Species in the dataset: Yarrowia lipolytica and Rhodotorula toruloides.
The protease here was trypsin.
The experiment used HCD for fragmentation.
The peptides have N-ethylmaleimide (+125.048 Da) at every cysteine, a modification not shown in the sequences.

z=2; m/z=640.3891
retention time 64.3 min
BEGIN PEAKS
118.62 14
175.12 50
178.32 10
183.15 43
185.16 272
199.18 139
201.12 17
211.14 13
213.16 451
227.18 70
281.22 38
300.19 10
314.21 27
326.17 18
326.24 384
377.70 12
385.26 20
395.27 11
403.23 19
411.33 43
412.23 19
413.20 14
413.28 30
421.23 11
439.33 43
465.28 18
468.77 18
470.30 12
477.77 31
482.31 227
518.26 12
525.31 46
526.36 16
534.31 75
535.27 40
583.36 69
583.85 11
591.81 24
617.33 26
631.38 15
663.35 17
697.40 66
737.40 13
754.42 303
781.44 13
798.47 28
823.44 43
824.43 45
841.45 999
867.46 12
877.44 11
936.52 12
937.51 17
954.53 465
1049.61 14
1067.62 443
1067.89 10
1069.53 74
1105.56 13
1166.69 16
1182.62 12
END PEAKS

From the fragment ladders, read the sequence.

The 2+ precursor ion, m/z 640.3891, has neutral mass 1278.764 Da.

y fragments, read from the C-terminus, starting with one water and one proton (19.018):
y1 175.12: +156.10 = R
y3 385.26: +210.14 = a mass that would fit L/I + P
y4 482.31: +97.05 = P
y5 583.36: +101.05 = T
y6 697.40: +114.04 = N
y7 754.42: +57.02 = G
y8 841.45: +87.03 = S
y9 954.53: +113.08 = L/I
y10 1067.62: +113.09 = L/I
y11 1166.69: +99.07 = V
What remains between the final y ion and the whole peptide (MH+)? 113.08 = L/I

The b ladder begins at 1.007 (a proton) and is read from the N-terminus:
b2 213.16: +212.15 = a mass that would fit L/I + V
b3 326.24: +113.08 = L/I
b4 439.33: +113.09 = L/I
b5 526.36: +87.03 = S
b ion 798.47: +272.11 = an open gap

What the steps support is LVLLSGNTP{210.14}R; they leave the rest open. L = Leu or Ile.

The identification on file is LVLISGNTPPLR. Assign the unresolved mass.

210.14 Da is PL, whose residues add up to 210.137.
Whole peptide: calculated 1278.766 Da, measured 1278.764.

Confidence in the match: almost certain, 99%
Fragment matches:
y1 175.12
int PL-CO 183.15
a2 185.16
int LI-CO 199.18
int IS 201.12
int PL 211.14
b2 213.16
int LI 227.18
int LIS 314.21
b3 326.24
y3 385.26
a4 411.33
y8-H2O^2+ 412.23
int VLIS 413.28
y8^2+ 421.23
b4 439.33
y4-NH3 465.28
y9-H2O^2+ 468.77
y9^2+ 477.77
y4 482.31
y10-H2O^2+ 525.31
b5 526.36
y10^2+ 534.31
y5 583.36
y11^2+ 583.85
p-H2O^2+ 631.38
y6 697.40
y7-NH3 737.40
y7 754.42
b8-NH3 781.44
b8 798.47
y8-H2O 823.44
y8-NH3 824.43
y8 841.45
y9-H2O 936.52
y9-NH3 937.51
y9 954.53
y10-H2O 1049.61
y10 1067.62
y11 1166.69